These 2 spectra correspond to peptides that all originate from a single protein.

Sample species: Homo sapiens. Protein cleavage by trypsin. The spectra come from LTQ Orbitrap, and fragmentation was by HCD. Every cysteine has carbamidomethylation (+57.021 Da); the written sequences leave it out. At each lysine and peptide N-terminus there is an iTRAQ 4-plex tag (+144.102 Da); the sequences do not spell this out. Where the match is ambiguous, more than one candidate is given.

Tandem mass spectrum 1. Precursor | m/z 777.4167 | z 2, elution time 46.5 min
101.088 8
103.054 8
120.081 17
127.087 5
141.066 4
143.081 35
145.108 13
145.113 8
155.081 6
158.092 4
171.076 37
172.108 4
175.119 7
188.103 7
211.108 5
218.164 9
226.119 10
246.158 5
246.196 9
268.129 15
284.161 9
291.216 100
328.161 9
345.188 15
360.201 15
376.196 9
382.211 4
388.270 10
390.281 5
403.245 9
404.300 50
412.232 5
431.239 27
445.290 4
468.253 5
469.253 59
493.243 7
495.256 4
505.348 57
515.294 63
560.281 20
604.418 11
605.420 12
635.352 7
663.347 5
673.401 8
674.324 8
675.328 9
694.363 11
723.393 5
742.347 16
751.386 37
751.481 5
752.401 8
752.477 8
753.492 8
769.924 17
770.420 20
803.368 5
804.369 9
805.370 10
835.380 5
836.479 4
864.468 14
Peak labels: 291.216: y1 +K, 404.300: y2 +I, 505.348: y3 +T, 604.418: y4 +V, 751.481: y5 +F, 246.158: b1 +T, 360.201: b2 +N, 431.239: b3 +A, 560.281: b4 +E, 674.324: b5 +N, 803.368: b6 +E, 218.164: a1, 403.245: a3, 120.081: imm(F)
Shortlist: {"TNAENEFVTIK": "high"}

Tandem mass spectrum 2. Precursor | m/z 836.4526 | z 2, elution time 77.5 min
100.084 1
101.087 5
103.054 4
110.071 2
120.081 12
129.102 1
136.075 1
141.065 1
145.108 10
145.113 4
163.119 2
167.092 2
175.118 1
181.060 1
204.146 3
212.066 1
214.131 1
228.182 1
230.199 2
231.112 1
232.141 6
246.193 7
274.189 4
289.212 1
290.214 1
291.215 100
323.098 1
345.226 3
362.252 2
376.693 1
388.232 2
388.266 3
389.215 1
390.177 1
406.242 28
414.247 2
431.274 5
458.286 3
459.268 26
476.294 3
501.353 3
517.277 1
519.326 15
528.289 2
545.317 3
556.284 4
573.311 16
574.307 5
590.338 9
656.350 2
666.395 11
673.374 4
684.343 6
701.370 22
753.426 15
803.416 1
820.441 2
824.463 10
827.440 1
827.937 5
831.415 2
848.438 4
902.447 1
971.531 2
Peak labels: 291.215: y1 +K, 406.242: y2 +D, 519.326: y3 +I, 666.395: y4 +F, 753.426: y5 +S, 824.463: y6 +A, 971.531: y7 +F, 232.141: b1 +S, 345.226: b2 +L, 459.268: b3 +N, 573.311: b4 +N, 701.370: b5 +Q, 848.438: b6 +F, 274.189: y1-NH3, 388.232: y2-H2O, 389.215: y2-NH3, 556.284: b4-NH3, 684.343: b5-NH3, 831.415: b6-NH3, 902.447: b7-NH3, 204.146: a1, 431.274: a3, 545.317: a4, 673.374: a5, 820.441: a6, 827.440: prec-H2O^2, 827.937: prec-NH3^2, 390.177: int NQF, 120.081: imm(F), 145.108: intact tag
Shortlist: {"SLNNQFASFIDK": "high"}

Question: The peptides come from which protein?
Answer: Keratin, type II cytoskeletal 1 (KRT1, P04264).

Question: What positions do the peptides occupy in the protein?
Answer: SLNNQFASFIDK (186-197), TNAENEFVTIK (278-288).

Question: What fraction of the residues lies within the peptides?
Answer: A total of 23 of 644 residues (4%).